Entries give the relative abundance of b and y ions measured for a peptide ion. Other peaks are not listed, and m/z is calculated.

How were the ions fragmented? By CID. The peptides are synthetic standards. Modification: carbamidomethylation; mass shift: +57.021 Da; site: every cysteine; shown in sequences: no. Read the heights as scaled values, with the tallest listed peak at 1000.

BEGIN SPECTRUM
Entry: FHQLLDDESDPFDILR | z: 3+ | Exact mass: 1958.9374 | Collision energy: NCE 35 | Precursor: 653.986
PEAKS
    201.147:2 "y3 2+"
    207.100:1 "b3 2+"
    258.661:1 "y4 2+"
    285.135:16 "b2"
    288.203:65 "y2"
    320.184:3 "b5 2+"
    332.195:20 "y5 2+"
    377.698:8 "b6 2+"
    380.721:767 "y6 2+"
    401.287:77 "y3"
    413.193:14 "b3"
    435.211:29 "b7 2+"
    438.235:81 "y7 2+"
    481.751:46 "y8 2+"
    499.733:165 "b8 2+"
    516.314:149 "y4"
    526.277:56 "b4"
    543.249:153 "b9 2+"
    546.272:16 "y9 2+"
    600.762:1000 "b10 2+"
    603.786:33 "y10 2+"
    639.361:158 "b5"
    661.299:2 "y11 2+"
    663.382:146 "y5"
    717.841:21 "y12 2+"
    722.823:25 "b12 2+"
    754.388:100 "b6"
    760.435:838 "y6"
    774.383:7 "y13 2+"
    780.336:87 "b13 2+"
    836.878:128 "b14 2+"
    869.415:53 "b7"
    875.462:172 "y7"
    893.420:98 "b15 2+"
    906.942:3 "y15 2+"
    962.494:134 "y8"
    998.458:82 "b8"
    1085.490:45 "b9"
    1091.537:8 "y9"
    1200.517:229 "b10"
    1206.564:4 "y10"
    1321.591:2 "y11"
    1444.638:1 "b12"
    1547.759:1 "y13"
    1559.665:1 "b13"
END SPECTRUM

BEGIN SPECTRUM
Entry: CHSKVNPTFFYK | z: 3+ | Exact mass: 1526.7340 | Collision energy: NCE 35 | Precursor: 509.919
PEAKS
    147.113:38 "y1"
    193.068:24 "b3 2+"
    229.126:31 "y3 2+"
    257.116:54 "b4 2+"
    298.097:183 "b2"
    310.176:100 "y2"
    353.184:92 "y5 2+"
    363.671:66 "b6 2+"
    385.129:83 "b3"
    401.710:388 "y6 2+"
    412.198:203 "b7 2+"
    457.245:594 "y3"
    458.732:107 "y7 2+"
    462.721:164 "b8 2+"
    508.266:3 "y8 2+"
    513.224:10 "b4"
    536.256:59 "b9 2+"
    572.313:74 "y9 2+"
    604.313:214 "y4"
    609.790:100 "b10 2+"
    612.292:68 "b5"
    615.830:503 "y10 2+"
    684.359:100 "y11 2+"
    691.322:157 "b11 2+"
    705.361:102 "y5"
    726.335:112 "b6"
    802.413:1000 "y6"
    823.388:34 "b7"
    916.456:33 "y7"
    1071.504:7 "b9"
    1218.572:3 "b10"
END SPECTRUM

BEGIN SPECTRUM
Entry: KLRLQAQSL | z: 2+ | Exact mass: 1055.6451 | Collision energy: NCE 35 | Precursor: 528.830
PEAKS
    219.134:102 "y2"
    242.186:57 "b2"
    256.189:7 "b4 2+"
    320.219:24 "b5 2+"
    347.193:49 "y3"
    355.737:86 "b6 2+"
    398.287:222 "b3"
    408.240:13 "y7 2+"
    418.230:50 "y4"
    419.767:386 "b7 2+"
    463.283:989 "b8 2+"
    511.371:1000 "b4"
    546.288:11 "y5"
    639.430:171 "b5"
    659.372:26 "y6"
    710.467:123 "b6"
    815.473:65 "y7"
    838.526:164 "b7"
    925.558:33 "b8"
    928.557:90 "y8"
END SPECTRUM